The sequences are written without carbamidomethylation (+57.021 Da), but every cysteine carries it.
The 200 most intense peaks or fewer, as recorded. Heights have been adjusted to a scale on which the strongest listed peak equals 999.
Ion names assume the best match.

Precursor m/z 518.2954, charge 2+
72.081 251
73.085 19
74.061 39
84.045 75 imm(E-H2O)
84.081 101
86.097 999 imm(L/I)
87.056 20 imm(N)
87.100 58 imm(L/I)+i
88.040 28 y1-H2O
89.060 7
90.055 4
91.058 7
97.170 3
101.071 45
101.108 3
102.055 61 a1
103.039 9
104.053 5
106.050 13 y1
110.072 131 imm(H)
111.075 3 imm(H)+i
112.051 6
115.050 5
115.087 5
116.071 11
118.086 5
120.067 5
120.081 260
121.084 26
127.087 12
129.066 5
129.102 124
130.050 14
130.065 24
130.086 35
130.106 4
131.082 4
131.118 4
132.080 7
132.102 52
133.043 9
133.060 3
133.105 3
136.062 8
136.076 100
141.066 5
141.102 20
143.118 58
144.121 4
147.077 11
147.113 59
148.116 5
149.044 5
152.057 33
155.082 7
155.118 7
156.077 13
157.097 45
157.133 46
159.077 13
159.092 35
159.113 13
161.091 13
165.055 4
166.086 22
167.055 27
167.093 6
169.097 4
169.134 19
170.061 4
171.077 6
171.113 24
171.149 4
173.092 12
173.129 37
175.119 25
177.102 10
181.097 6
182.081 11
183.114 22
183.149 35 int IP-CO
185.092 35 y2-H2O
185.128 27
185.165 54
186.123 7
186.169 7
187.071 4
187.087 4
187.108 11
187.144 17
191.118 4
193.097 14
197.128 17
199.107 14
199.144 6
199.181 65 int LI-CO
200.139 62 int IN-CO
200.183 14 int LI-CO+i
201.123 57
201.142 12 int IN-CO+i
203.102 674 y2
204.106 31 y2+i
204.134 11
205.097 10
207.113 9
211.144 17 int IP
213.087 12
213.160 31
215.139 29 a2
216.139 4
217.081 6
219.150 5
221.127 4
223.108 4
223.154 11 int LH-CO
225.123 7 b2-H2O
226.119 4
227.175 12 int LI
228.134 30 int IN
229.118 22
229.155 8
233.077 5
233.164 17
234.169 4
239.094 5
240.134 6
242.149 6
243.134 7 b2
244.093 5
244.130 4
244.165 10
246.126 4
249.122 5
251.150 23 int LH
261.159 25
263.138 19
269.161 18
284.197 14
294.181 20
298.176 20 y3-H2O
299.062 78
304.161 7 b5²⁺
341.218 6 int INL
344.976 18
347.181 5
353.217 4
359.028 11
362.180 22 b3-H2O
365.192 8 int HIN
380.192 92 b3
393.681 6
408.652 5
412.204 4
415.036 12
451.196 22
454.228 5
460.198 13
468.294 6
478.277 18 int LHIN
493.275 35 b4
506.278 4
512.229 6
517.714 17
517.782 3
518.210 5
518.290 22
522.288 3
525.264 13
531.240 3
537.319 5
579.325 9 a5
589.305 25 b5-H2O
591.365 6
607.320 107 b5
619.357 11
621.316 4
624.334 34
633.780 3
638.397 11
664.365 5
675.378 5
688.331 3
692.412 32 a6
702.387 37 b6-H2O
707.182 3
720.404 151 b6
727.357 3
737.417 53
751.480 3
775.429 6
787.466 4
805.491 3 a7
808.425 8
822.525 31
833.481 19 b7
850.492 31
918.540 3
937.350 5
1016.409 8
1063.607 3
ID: ELHINLIPS [very strong, 99%]
Calculated monoisotopic mass: 1034.5760 Da
Backbone bonds with an ion: 7 of 8
Organism: Mus musculus
Stretches of unproven order: E1-L2

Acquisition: Taxon: Mus musculus. Recorded for this sample: strain: NOD; material: pancreatic islets. The protein sample was treated with trypsin for digestion. The instrument in this experiment was timsTOF. Charge deconvolution was applied to those fragments whose charge was readable.